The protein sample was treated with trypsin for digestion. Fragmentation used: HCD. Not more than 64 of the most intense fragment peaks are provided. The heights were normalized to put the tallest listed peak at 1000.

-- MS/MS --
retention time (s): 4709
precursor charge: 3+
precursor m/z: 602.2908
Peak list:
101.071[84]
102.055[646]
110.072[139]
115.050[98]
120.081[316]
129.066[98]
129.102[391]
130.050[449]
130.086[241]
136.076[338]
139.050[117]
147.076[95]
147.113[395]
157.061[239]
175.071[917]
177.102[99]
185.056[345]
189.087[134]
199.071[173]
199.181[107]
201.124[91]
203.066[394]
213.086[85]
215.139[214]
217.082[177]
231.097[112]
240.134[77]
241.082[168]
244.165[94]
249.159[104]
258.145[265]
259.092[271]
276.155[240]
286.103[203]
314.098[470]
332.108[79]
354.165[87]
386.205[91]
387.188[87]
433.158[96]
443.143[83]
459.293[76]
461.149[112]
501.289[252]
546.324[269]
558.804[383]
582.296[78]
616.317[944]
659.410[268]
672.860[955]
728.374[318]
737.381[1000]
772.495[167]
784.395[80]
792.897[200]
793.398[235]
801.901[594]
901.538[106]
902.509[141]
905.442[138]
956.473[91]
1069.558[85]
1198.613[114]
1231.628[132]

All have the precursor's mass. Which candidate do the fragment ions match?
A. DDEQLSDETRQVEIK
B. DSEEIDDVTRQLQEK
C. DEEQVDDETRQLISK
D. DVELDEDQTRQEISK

Option B.

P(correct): 0.99
Fragment annotation: 737.38 -> y12^2 | 672.86 -> y11^2 | 616.32 -> y10^2 | 175.07 -> a2 | 102.06 -> E immonium | 801.90 -> y13^2 | 314.10 -> b3-18 | 147.11 -> y1 | 203.07 -> b2 | 129.10 -> y1-18 | 558.80 -> y9^2 | 185.06 -> b2-18 | 728.37 -> y12-18^2 | 259.09 -> internal EE | 258.15 -> y2-18 | 501.29 -> y8^2 | 130.09 -> y1-17 | 276.16 -> y2 | 793.40 -> y13-18^2 13C | 792.90 -> y13-18^2 | 217.08 -> internal SE | 199.07 -> internal SE-18 | 241.08 -> internal EE-18 | 902.51 -> y7 | 189.09 -> internal SE-28 | 1231.63 -> y10 | 461.15 -> b4 | 231.10 -> internal EE-28 | 433.16 -> a4 | 386.21 -> y3-18 | 201.12 -> internal VT | 387.19 -> y3-17 | 101.07 -> Q immonium | 443.14 -> b4-18 | 332.11 -> b3